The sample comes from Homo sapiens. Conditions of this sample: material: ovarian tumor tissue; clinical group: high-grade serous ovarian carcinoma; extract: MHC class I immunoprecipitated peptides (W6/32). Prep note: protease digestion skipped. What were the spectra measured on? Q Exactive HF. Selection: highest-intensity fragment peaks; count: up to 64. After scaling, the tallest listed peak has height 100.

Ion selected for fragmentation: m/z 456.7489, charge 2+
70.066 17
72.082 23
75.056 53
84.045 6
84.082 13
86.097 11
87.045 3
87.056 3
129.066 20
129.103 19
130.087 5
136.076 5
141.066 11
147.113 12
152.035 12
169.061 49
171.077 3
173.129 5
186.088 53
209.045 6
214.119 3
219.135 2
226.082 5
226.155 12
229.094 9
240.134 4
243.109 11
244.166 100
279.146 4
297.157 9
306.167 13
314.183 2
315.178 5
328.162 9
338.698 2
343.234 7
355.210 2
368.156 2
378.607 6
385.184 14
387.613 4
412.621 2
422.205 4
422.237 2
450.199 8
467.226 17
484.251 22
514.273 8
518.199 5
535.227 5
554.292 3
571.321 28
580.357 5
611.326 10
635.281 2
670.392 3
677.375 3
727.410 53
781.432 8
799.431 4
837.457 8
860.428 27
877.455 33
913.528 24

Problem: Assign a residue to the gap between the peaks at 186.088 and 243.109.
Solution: The gap equals 57.021 and corresponds to glycine (G), which has a residue mass of 57.021.

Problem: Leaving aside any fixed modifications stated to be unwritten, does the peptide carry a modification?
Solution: The answer is no.

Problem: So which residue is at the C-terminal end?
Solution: Lysine, i.e. K.

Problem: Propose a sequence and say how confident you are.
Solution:
#1 GQGVNNVPK (99%)

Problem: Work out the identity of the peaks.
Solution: 70.066: immonium P | 72.082: immonium V | 84.045: immonium Q-NH3 | 84.082: immonium K-NH3 | 87.056: immonium N | 129.103: y1-H2O | 130.087: y1-NH3 | 147.113: y1 | 169.061: b2-NH3 | 186.088: b2 | 214.119: internal-VN | 226.082: b3-NH3 | 226.155: y2-H2O | 229.094: internal-NN | 243.109: b3 | 244.166: y2 | 328.162: internal-VNN | 343.234: y3 | 385.184: internal-GVNN | 554.292: y5-NH3 | 571.321: y5 | 670.392: y6 | 727.410: y7

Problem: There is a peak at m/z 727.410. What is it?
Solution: The ion y7 accounts for m/z 727.410: the last 7 residues (GVNNVPK), charge 1+.

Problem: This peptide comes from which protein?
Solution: Protein SPT2 homolog (SPTY2D1, Q68D10), residues 13 to 21.

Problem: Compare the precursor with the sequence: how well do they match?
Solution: From the calculated m/z, 456.7485, an error of +0.8 ppm follows.